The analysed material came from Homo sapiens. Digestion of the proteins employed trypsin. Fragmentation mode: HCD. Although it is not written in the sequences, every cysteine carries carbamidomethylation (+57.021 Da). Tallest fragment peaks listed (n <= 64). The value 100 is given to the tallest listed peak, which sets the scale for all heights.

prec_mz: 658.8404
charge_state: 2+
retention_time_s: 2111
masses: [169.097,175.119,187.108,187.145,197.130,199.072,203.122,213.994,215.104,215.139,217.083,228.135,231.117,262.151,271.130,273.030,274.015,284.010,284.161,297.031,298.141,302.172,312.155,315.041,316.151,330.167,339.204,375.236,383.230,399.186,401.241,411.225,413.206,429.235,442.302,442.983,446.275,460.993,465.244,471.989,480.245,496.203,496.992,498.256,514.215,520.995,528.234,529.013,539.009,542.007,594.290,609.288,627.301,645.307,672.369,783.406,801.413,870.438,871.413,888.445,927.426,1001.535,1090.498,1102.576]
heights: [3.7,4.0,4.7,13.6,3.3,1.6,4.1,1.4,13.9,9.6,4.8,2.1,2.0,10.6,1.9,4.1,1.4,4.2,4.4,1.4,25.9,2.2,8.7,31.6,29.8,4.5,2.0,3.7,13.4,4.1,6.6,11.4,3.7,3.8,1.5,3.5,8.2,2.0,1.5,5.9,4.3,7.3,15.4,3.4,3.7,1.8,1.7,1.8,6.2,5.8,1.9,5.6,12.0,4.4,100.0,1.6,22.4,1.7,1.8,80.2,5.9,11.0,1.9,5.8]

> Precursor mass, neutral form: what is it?
From (m/z − 1.00728) × 2 we get 1315.666 Da.

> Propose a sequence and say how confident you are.
VDTLSQ(+0.98)PEALSR
P(correct): 99%

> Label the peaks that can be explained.
y1 175.119
a2 187.108
int. TL-CO 187.145
int. TL-H2O 197.130
int. DT-H2O 199.072
b2 215.104
int. TL 215.139
int. DT 217.083
y2 262.151
int. TLS-H2O 284.161
b3-H2O 298.141
int. TLS 302.172
int. DTL-H2O 312.155
b3 316.151
int. DTL 330.167
y3 375.236
a4 401.241
b4-H2O 411.225
b4 429.235
y4 446.275
b5-H2O 498.256
b6-H2O 627.301
b6 645.307
y6 672.369
y7-H2O 783.406
y7 801.413
y8-H2O 870.438
b8 871.413
y8 888.445
y9 1001.535
y10 1102.576